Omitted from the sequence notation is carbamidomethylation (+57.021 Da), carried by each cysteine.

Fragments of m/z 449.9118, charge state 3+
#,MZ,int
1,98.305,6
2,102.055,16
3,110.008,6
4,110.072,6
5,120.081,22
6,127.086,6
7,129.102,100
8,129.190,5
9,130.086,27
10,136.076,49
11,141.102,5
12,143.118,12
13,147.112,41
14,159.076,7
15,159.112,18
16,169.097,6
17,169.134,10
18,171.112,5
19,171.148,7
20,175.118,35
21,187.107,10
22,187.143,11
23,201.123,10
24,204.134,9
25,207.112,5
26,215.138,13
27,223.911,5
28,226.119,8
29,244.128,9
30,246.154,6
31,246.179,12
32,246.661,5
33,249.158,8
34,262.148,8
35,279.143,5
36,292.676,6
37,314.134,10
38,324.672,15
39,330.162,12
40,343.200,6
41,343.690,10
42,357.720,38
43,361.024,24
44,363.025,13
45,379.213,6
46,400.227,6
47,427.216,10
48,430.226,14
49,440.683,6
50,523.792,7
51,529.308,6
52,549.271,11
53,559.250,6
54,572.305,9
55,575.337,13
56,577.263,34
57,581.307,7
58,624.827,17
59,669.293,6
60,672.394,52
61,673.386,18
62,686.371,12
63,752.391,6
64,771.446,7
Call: VSDKM(ox)VPSELVK
Confidence: 0.99
Runners-up: none found
Mods: oxidation on M5
Formula: C58H102N14O20S
Calculated monoisotopic mass: 1346.7116 Da
Mass error: +1.5 ppm
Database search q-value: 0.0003
Neutral mass: 1346.714 Da
Stretches of unproven order: S8-L10
Peak labels:
m/z 102.055: Imm-E
m/z 129.102: y1-H2O
m/z 130.086: y1-NH3
m/z 147.112: y1
m/z 159.112: a2
m/z 169.097: b2-H2O
m/z 187.107: b2
m/z 246.179: y2
m/z 314.134: internal PSE
m/z 330.162: b6-NH3^2
m/z 427.216: internal PSEL
m/z 430.226: b4
m/z 523.792: y9^2
m/z 549.271: a5
m/z 559.250: b5-H2O
m/z 572.305: y10-H2O^2
m/z 575.337: y5
m/z 577.263: b5
m/z 581.307: y10^2
m/z 624.827: y11^2
m/z 672.394: y6
m/z 771.446: y7

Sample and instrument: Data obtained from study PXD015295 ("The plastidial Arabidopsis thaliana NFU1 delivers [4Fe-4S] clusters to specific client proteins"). The sample under study is from Arabidopsis thaliana. Conditions of this sample: material: seedlings; time: 14 days; extract: anti-GFP co-immunoprecipitate. Proteins were proteolysed with trypsin. Spectrometer: Q Exactive. Fragment peaks have been charge-reduced to 1+ wherever their charge could be determined.